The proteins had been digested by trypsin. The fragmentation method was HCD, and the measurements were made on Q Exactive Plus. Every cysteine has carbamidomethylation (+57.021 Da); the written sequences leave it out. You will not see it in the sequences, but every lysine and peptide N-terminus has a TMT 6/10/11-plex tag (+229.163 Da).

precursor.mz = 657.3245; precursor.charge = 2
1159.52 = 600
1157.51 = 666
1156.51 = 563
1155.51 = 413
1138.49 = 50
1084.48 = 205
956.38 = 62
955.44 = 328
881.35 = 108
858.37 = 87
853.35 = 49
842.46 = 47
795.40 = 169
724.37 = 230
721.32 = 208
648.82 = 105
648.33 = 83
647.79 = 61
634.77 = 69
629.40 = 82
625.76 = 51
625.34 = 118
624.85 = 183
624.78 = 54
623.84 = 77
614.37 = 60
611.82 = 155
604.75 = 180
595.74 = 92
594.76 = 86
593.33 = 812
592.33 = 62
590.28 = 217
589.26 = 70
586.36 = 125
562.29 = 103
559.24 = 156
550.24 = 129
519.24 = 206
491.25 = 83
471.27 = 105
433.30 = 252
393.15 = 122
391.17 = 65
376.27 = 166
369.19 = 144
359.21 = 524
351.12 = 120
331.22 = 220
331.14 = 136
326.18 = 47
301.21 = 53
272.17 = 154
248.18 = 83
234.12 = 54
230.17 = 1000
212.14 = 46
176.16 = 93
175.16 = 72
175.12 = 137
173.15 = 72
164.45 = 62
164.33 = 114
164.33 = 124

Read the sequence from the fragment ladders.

The neutral mass of the precursor (m/z 657.3245, 2+) is 1312.634 Da.

Beginning at water plus a proton (19.018), read the y ions from the C-terminus:
y1 376.27: +357.25 = K(+229.16)
y2 433.30: +57.03 = G
y3 593.33: +160.03 = C(+57.02)
y4 724.37: +131.04 = M
y5 795.40: +71.03 = A
y6 955.44: +160.04 = C(+57.02)
Subtract the last y ion from the whole peptide (MH+): 358.20 = E with the terminal +229.16

b ions read from the N-terminal end; the starting point is a proton (1.007):
b1 359.21: +358.20 = E with the terminal +229.16
b2 519.24: +160.03 = C(+57.02)
b3 590.28: +71.04 = A
b4 721.32: +131.04 = M
b5 881.35: +160.03 = C(+57.02)
The gap from the last b ion to the whole peptide (MH+, less water) is 414.28, which corresponds to possibly G + K(+229.16)

Match = ECAMCGK, mass (calc.) = 1312.634 Da.

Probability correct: 0.99
What each peak is: {"230.17": "cleaved tag", "331.22": "a1", "359.21": "b1", "376.27": "y1", "433.30": "y2", "491.25": "a2", "519.24": "b2", "562.29": "a3", "590.28": "b3", "593.33": "y3", "721.32": "b4", "724.37": "y4", "795.40": "y5", "853.35": "a5", "881.35": "b5", "955.44": "y6"}